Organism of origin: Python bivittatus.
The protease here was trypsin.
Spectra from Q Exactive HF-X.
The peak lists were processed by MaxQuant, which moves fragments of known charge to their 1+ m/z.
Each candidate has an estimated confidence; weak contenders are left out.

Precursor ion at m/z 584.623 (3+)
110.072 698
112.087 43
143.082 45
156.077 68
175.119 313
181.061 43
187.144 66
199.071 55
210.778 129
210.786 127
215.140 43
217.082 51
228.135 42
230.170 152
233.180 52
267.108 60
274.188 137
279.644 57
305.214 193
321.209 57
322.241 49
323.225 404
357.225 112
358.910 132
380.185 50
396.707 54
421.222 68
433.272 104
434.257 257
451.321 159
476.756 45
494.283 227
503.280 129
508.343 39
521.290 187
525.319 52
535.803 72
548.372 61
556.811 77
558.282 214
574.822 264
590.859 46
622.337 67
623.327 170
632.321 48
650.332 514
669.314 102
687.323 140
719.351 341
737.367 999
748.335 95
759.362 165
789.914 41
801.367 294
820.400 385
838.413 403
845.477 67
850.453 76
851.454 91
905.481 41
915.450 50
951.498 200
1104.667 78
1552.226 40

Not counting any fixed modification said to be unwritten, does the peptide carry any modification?
Yes, the peptide is modified: a TMTpro tag on the N-terminus and oxidation on M10.

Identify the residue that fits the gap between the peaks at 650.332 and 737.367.
With a residue mass of 87.032, serine (S) matches the gap of 87.035.

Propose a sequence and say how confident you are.
[+304.2071]-ESESTLNEHM[+15.9949]VR
Confidence: high

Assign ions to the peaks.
[(110.07, "immonium H"), (112.09, "immonium R-NH3"), (175.12, "y1"), (187.14, "int(TL-CO)"), (199.07, "int(SE-H2O)"), (215.14, "int(TL)"), (217.08, "int(SE)"), (228.14, "int(LN)"), (267.11, "int(EH)"), (274.19, "y2"), (279.64, "y4^2"), (305.21, "tag ion"), (357.23, "y3-CH4SO"), (421.22, "y3"), (434.26, "b1"), (494.28, "y4-CH4SO"), (503.28, "b2-H2O"), (521.29, "b2"), (558.28, "y4"), (622.34, "a3"), (623.33, "y5-CH4SO"), (632.32, "b3-H2O"), (650.33, "b3"), (669.31, "y5-H2O"), (687.32, "y5"), (719.35, "b4-H2O"), (737.37, "b4"), (801.37, "y6"), (820.40, "b5-H2O"), (838.41, "b5"), (850.45, "y7-CH4SO"), (951.50, "b6")]

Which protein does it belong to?
E3 ubiquitin-protein ligase ARIH2 (ARIH2, A0A9F2R7P5), residues 65 to 76.

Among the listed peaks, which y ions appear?
y1, y2, y3, y4, y5 and y6.

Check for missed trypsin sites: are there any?
No site was missed.